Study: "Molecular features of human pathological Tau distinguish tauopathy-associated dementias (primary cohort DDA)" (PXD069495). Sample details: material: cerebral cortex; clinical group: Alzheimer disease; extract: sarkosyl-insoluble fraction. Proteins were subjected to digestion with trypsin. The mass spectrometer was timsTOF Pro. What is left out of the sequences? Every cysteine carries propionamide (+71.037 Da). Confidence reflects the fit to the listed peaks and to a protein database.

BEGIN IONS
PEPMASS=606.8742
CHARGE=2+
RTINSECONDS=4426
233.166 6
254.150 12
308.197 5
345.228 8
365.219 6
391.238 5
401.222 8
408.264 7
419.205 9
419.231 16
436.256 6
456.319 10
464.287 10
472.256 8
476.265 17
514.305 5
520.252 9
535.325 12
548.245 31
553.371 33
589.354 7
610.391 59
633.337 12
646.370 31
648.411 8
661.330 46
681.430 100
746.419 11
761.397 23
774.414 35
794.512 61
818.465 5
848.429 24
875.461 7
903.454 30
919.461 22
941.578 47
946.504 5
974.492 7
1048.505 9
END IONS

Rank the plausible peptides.
GTIFLAGPPLVK
ID confidence: confident, 99%
Next best: none

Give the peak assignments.
b3-H2O 254.150; int. PPL 308.197; int. GPPL 365.219; b4-H2O 401.222; b4 419.231; y4 456.319; b5-H2O 514.305; y5 553.371; y6 610.391; y7 681.430; y8 794.512; y9 941.578